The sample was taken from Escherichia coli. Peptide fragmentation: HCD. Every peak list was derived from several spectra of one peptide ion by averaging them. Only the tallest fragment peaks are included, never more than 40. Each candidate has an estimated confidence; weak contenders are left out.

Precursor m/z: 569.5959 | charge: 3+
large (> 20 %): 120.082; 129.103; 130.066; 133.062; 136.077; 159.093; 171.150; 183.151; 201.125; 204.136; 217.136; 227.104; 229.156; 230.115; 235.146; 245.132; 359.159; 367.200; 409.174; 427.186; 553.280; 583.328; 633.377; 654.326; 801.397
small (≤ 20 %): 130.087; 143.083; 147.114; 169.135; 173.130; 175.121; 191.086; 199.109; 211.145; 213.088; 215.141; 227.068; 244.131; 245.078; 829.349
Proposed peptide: EDLSMQTTFTWYGK (0.99)
Mods: none; Theoretical neutral mass: 1705.7658 Da; Organism: Escherichia coli
Peaks accounted for: 120.082 -> immonium F | 129.103 -> y1-18 | 130.087 -> y1-17 | 136.077 -> immonium Y | 147.114 -> y1 | 159.093 -> immonium W | 204.136 -> y2 | 227.068 -> b2-18 | 245.078 -> b2 | 367.200 -> y3 | 427.186 -> b4-18 | 553.280 -> y4 | 654.326 -> y5 | 801.397 -> y6